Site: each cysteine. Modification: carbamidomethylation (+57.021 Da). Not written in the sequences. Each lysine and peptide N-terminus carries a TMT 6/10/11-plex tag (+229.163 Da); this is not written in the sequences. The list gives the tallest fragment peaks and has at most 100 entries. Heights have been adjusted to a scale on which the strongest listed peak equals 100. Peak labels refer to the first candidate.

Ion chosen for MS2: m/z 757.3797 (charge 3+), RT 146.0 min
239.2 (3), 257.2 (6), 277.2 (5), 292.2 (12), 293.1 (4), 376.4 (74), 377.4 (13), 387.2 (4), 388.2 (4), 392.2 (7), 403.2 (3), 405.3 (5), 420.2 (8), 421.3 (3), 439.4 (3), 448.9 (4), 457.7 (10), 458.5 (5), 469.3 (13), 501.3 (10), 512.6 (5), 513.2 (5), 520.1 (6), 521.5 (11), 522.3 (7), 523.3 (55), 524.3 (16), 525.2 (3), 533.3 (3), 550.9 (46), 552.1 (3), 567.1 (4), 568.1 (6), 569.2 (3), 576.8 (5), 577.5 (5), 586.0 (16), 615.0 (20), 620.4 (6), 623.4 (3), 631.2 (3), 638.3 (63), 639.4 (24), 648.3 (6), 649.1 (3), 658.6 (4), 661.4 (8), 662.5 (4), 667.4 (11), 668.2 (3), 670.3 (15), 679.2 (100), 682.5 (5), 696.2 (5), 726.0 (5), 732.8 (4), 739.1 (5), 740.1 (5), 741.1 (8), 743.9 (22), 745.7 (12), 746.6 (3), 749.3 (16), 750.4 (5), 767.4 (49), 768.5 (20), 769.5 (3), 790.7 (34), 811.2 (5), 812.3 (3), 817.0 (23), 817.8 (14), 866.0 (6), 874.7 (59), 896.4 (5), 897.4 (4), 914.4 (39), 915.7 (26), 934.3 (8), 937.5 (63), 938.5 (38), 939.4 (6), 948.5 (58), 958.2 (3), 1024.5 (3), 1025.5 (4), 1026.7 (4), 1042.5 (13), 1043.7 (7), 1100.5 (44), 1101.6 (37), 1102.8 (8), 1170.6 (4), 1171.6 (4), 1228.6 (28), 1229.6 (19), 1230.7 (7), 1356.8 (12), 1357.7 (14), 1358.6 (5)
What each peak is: 376.4 (y(1)); 377.4 (y(1) isotope); 457.7 (y(5)++); 469.3 (b(6)++); 501.3 (b(3)); 523.3 (y(2)); 524.3 (y(2) isotope); 550.9 (b(7)++); 586.0 (y(7)++); 615.0 (b(8)++); 620.4 (y(3)-H2O); 638.3 (y(3)); 639.4 (y(3) isotope); 661.4 (b(4)); 662.5 (b(4) isotope); 667.4 (y(8)++); 679.2 (b(9)++); 767.4 (y(4)); 768.5 (y(4) isotope); 817.0 (b(11)++); 874.7 (b(12)++); 914.4 (y(5)); 937.5 (b(6)); 938.5 (b(6) isotope); 1024.5 (y(6)-H2O); 1025.5 (y(6)-NH3); 1042.5 (y(6)); 1043.7 (y(6) isotope); 1100.5 (b(7)); 1101.6 (b(7) isotope); 1170.6 (y(7)); 1228.6 (b(8)); 1229.6 (b(8) isotope); 1356.8 (b(9))
Rank 1: GTLCEFYQQFEDFK (0.99)
Modified residues: only the fixed ones | Formula: C99[13C]8H154N20[15N]2O30S | Error: +1.8 ppm | Intensity explained: 66% | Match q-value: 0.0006 | From protein: Growth hormone-regulated TBC protein 1 (PAPYR_4765, A0ABQ8UJ36) | Residues: 398-411 | Organism: Paratrimastix pyriformis | Order taken from the database: G1-L3, E5-F6

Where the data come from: Organism(s): Paratrimastix pyriformis. Recorded for this sample: material: cells; tmt channels: differential centrifugation subcellular fractions (LOPIT). The digestion used trypsin. Instrument: Orbitrap Fusion, CID. Fragment m/z values are accurate only to about 0.5.